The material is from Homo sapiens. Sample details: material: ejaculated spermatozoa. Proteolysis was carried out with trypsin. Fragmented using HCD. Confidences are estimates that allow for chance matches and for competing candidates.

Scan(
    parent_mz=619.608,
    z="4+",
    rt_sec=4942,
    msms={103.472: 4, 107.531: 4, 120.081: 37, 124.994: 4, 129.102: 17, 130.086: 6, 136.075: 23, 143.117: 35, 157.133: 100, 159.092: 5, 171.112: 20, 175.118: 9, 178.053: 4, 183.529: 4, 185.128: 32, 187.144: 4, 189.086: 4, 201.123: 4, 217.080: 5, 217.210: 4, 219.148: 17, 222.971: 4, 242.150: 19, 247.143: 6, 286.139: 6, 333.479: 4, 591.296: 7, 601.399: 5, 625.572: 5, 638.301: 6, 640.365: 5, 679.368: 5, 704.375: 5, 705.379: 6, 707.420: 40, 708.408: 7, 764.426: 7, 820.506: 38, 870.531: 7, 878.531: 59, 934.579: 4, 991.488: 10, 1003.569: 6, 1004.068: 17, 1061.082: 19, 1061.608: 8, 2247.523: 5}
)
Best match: ALGLDSYPVRTLQQILSAFKVR, probability 90%
PTMs: none
Share of listed intensity explained: 70%
From protein: Uncharacterized protein FLJ43738 (Q6ZUG5)
Residues: 233-254
Measured neutral mass: 2474.403 Da
Assignments: 175.12 y1; 707.42 y6; 820.51 y7; 878.53 y15++; 1003.57 y17++; 1061.08 y18++; 764.43 y20+++; 185.13 b2; 242.15 b3; 157.13 a2; 143.12 LG-CO internal; 171.11 LG internal; 201.12 LS internal; 286.14 GLD internal; 120.08 imm F; 136.08 imm Y